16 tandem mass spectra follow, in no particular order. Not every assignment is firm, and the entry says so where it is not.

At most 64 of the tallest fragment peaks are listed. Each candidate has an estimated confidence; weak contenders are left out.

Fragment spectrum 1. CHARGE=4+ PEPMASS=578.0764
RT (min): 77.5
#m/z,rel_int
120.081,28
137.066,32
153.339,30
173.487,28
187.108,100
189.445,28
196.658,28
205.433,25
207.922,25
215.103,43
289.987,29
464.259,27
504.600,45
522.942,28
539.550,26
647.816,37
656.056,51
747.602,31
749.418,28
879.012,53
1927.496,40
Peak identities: no assignments
Ranked matches: no reliable match

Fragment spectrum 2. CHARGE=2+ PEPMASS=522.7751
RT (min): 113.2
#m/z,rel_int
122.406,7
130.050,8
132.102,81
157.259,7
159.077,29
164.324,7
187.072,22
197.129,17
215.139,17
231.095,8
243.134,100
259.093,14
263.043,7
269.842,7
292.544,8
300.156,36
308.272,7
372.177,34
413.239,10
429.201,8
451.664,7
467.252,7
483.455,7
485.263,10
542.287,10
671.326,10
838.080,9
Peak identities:
m/z 132.102: y1 +L
m/z 187.072: b2 +DA
m/z 300.156: b3 +L
m/z 413.239: b4 +L
m/z 542.287: b5 +E
m/z 671.326: b6 +E
m/z 243.134: y2-H2O
m/z 485.263: y4-H2O
m/z 159.077: a2
m/z 259.093: int. EE
m/z 372.177: int. LEE
Ranked matches:
1. DALLEELEL (0.95)

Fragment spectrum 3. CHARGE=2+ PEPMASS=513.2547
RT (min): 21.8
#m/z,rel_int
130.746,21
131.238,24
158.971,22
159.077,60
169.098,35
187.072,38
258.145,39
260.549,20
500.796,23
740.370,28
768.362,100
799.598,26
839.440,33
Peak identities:
m/z 258.145: y3 +PAA
m/z 839.440: y8
m/z 187.072: b2 +DA
m/z 768.362: b7
m/z 159.077: a2
m/z 740.370: a7
m/z 169.098: int. PA
Ranked matches:
1. DAAERPQPAA (0.60)

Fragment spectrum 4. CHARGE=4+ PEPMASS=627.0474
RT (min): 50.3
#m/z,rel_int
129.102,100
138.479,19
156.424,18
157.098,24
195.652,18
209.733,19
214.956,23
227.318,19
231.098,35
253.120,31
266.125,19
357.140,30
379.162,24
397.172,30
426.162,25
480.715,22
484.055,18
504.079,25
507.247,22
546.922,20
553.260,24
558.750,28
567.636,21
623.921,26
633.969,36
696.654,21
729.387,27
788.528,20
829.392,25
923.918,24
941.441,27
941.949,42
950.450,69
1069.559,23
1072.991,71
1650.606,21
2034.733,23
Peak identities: no assignments
Ranked matches: unknown

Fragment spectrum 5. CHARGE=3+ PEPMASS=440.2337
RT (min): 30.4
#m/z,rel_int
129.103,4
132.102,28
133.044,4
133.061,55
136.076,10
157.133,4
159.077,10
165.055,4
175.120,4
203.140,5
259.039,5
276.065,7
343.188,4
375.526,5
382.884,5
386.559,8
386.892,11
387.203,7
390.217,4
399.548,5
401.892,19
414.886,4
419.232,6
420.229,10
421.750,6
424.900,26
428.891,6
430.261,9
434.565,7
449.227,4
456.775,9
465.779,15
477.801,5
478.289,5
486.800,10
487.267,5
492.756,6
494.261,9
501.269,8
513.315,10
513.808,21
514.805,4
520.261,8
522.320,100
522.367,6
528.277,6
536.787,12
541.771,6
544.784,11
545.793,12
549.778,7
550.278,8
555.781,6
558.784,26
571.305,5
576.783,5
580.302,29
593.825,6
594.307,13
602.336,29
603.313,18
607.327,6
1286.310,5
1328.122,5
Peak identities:
m/z 132.102: y1 +L
m/z 203.140: y2 +A
m/z 430.261: y7^2
m/z 486.800: y8^2 +L
m/z 522.320: y9^2 +A
m/z 602.336: y10^2 +C(+57.02)
m/z 401.892: y10^3
m/z 276.065: b2 +DC(+57.02)
m/z 494.261: b8^2
m/z 558.784: b9^2 +E
m/z 594.307: b10^2 +A
m/z 421.750: y7-NH3^2
m/z 477.801: y8-H2O^2
m/z 478.289: y8-NH3^2
m/z 513.315: y9-H2O^2
m/z 513.808: y9-NH3^2
m/z 593.825: y10-NH3^2
m/z 549.778: b9-H2O^2
m/z 133.044: imm(C(cam))
m/z 550.278: b9-H2O^2+i
Ranked matches:
1. DC(+57.02)ALRSRKEAL (0.98)

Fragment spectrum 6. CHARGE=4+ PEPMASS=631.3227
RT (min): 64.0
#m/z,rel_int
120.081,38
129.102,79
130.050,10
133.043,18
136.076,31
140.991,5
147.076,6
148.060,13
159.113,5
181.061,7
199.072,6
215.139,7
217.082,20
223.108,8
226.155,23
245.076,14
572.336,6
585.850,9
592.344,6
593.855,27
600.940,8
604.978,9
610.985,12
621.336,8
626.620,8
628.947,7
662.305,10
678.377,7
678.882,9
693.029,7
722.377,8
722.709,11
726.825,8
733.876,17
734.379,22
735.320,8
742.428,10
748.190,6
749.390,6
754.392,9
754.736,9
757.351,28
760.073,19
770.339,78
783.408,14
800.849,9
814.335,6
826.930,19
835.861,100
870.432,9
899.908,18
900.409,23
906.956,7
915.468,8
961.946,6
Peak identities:
m/z 147.076: y1 +Q
m/z 733.876: y12^2
m/z 783.408: y13^2 +V
m/z 826.930: y14^2 +S
m/z 722.377: y19^3
m/z 760.073: y20^3 +L
m/z 245.076: b2 +DE
m/z 757.351: b7
m/z 870.432: b8 +I
m/z 130.050: y1-NH3
m/z 217.082: a2
m/z 120.081: imm(F)
m/z 722.709: y19^3+i
m/z 734.379: y12^2+i
Ranked matches:
1. DELGRDAISVGALQRKHHNFMQ (0.90)

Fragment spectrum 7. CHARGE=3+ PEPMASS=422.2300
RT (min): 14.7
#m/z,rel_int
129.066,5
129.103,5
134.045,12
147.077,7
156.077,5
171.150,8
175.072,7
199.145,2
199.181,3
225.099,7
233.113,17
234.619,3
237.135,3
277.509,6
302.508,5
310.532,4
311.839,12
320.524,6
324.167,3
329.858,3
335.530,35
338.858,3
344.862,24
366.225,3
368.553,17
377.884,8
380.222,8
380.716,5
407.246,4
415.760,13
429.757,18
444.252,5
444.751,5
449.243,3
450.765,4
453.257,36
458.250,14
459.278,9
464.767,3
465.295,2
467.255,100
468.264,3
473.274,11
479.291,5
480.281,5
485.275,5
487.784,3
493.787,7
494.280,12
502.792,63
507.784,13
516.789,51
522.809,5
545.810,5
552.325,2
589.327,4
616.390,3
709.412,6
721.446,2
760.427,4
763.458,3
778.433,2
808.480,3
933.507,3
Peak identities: no assignments
Ranked matches: no peptide assigned

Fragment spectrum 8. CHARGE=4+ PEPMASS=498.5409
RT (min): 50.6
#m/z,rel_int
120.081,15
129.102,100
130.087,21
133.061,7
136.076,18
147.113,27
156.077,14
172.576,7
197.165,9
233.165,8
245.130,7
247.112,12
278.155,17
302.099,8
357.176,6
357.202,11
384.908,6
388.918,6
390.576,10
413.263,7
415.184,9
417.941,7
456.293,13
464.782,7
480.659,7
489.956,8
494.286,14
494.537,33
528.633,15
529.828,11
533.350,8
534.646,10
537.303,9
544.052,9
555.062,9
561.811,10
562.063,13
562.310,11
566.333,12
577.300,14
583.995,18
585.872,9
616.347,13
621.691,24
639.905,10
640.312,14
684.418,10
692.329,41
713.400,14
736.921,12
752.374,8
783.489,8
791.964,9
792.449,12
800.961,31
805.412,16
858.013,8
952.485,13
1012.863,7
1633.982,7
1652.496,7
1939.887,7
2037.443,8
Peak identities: no assignments
Ranked matches: none found

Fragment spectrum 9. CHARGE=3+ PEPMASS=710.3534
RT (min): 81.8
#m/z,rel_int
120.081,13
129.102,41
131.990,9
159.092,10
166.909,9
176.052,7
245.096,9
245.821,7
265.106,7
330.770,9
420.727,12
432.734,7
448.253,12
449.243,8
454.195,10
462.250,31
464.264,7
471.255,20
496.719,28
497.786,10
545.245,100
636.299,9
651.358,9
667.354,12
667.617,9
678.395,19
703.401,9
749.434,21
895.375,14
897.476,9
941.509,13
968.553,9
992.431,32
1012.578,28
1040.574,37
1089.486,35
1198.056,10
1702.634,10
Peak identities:
m/z 895.375: y7
m/z 992.431: y8 +P
m/z 496.719: y8^2
m/z 1089.486: y9 +P
m/z 545.245: y9^2
m/z 464.264: b8^2
m/z 636.299: y11-H2O^2
Ranked matches:
1. DRVREALSLPPDDSTDK(+114.04)T (0.60)

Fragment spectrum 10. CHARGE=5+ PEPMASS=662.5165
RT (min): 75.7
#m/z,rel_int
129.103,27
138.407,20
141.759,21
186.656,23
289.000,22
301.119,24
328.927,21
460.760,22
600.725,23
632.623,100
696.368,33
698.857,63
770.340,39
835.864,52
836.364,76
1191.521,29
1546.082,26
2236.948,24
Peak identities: no assignments
Ranked matches: no reliable match

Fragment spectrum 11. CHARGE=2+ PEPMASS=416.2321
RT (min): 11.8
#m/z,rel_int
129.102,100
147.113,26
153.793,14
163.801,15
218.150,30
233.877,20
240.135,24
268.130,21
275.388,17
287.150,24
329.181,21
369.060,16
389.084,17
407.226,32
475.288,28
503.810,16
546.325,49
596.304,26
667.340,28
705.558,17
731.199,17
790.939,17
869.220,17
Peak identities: no assignments
Ranked matches: not identified

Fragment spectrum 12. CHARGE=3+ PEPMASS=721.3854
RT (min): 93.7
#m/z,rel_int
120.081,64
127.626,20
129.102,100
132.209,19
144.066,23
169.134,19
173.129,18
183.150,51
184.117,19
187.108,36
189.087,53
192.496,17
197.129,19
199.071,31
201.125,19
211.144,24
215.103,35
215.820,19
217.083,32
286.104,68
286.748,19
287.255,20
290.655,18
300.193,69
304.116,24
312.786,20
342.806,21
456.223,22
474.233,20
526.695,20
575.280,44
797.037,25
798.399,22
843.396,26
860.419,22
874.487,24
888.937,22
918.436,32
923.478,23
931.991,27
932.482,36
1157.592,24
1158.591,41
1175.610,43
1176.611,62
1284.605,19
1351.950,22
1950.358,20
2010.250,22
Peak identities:
m/z 300.193: y3 +PIA
m/z 217.083: b2 +DT
m/z 304.116: b3 +S
m/z 1175.610: b11
m/z 931.991: b18^2
m/z 199.071: b2-H2O
m/z 286.104: b3-H2O
m/z 1157.592: b11-H2O
m/z 1158.591: b11-NH3
m/z 923.478: b18-NH3^2
m/z 189.087: a2
m/z 120.081: imm(F)
m/z 1176.611: b11+i
Ranked matches:
1. DTSIFRTPLGSIGSNSKTPIA (0.60)

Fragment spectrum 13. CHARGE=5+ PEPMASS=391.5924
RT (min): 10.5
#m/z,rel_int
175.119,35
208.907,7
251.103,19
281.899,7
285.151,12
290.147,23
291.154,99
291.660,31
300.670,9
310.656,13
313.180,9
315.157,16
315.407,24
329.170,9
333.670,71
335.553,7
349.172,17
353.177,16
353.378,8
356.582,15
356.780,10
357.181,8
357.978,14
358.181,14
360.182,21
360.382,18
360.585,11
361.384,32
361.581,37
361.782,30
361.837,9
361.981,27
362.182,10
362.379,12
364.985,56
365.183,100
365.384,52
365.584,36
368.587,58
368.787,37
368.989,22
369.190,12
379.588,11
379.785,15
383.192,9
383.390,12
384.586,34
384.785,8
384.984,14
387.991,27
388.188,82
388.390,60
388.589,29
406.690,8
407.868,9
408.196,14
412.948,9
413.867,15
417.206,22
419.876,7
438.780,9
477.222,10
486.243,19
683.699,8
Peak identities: no assignments
Ranked matches: no confident match

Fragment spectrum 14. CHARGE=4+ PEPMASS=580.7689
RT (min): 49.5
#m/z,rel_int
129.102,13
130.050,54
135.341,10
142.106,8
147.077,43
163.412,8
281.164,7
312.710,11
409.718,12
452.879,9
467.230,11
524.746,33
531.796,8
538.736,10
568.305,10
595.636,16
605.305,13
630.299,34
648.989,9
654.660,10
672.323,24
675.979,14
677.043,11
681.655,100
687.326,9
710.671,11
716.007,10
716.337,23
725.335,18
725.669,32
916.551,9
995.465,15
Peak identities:
m/z 147.077: y1 +Q
m/z 467.230: b7^2
m/z 524.746: b8^2 +D
m/z 630.299: b11^2 +GPG
m/z 452.879: b12^3 +P
m/z 681.655: b17^3
m/z 725.335: b18^3 +M
m/z 130.050: y1-NH3
m/z 672.323: b5-H2O
m/z 568.305: int. PQWR
m/z 725.669: b18^3+i
Ranked matches:
1. DDFRRDKDGPGPQWRSEMQ (0.90)

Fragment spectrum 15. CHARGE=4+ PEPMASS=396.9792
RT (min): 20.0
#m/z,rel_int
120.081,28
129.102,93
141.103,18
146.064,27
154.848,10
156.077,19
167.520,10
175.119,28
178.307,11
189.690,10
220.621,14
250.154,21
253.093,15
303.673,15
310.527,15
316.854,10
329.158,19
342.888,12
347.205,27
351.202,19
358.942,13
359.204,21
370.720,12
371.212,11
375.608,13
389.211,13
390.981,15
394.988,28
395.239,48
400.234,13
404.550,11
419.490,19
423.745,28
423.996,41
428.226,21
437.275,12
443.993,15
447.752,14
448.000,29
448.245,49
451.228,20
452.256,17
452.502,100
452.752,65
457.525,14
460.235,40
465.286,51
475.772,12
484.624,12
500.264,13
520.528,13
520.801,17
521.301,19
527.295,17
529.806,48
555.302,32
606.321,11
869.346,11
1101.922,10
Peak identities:
m/z 465.286: y8^2
m/z 310.527: y8^3
m/z 529.806: y9^2 +E
m/z 329.158: b3 +DGR
m/z 428.226: b4 +V
m/z 527.295: b5 +V
m/z 521.301: b9^2
m/z 520.801: y9-H2O^2
m/z 156.077: b3-H2O^2
m/z 400.234: a4
Ranked matches:
1. DGRVVETKRAVARQ (0.90)

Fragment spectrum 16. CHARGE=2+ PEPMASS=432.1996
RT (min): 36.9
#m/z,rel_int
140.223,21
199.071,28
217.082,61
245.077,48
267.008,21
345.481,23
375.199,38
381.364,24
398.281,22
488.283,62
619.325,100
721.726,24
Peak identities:
m/z 375.199: y3 +REA
m/z 488.283: y4 +I
m/z 619.325: y5 +M
m/z 245.077: b2 +DE
m/z 217.082: a2
Ranked matches:
1. DEMIREA (0.80)

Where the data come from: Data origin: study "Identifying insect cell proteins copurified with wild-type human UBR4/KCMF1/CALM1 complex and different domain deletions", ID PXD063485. Derived from Trichoplusia ni. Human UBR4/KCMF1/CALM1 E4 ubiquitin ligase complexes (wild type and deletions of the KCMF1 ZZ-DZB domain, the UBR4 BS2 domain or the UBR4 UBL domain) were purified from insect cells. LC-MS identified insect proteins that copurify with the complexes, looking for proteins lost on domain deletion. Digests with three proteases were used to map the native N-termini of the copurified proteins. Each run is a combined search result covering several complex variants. The sample: strain: High Five cells; material: purified recombinant human UBR4/KCMF1/CALM1 complex with copurified insect proteins; extract: HisTrap affinity and size-exclusion purification. Enzyme: Asp-N. MS instrument: Orbitrap Exploris 480 | fragmentation: HCD.